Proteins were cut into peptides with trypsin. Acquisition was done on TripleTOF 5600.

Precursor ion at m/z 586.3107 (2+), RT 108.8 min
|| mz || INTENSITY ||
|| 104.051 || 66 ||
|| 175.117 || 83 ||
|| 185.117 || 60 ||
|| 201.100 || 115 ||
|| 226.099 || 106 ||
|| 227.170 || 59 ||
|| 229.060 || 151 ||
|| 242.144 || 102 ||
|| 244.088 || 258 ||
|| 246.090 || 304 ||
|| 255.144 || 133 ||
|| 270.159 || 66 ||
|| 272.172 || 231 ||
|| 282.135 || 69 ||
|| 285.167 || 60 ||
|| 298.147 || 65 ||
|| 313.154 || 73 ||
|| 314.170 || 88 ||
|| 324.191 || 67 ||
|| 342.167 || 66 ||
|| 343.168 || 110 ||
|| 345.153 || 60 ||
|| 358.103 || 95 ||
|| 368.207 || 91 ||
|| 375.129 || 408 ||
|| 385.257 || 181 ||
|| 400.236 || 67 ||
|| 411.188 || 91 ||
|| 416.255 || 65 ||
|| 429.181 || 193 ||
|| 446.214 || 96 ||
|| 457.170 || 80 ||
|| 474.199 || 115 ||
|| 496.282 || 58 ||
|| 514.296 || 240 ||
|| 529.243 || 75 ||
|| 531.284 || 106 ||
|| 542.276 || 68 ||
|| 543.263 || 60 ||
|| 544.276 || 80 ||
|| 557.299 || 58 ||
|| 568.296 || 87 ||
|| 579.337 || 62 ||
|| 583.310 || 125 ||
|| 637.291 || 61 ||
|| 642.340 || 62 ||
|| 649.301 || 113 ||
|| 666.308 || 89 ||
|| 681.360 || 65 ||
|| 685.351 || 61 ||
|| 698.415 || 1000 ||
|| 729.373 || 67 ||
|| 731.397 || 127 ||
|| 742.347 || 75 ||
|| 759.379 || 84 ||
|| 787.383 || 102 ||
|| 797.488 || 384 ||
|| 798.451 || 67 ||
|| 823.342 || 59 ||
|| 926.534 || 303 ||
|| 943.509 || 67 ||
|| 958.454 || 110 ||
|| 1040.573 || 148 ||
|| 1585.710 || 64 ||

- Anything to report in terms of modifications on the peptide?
  Nope.

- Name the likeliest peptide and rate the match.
  MNEVLAEIPR, probability 0.99

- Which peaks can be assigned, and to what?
  104.051 (M immonium) | 175.117 (y1) | 229.060 (b2-17) | 246.090 (b2) | 255.144 (y2-17) | 272.172 (y2) | 314.170 (int(LAE)) | 358.103 (b3-17) | 375.129 (b3) | 385.257 (y3) | 457.170 (b4-17) | 474.199 (b4) | 496.282 (y4-18) | 514.296 (y4) | 698.415 (y6) | 797.488 (y7) | 926.534 (y8) | 1040.573 (y9)

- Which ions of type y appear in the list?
  y1, y2, y3, y4, y6, y7, y8 and y9.

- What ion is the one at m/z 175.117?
  mz=175.117; ion=y1; description=the last residue (R), charge 1+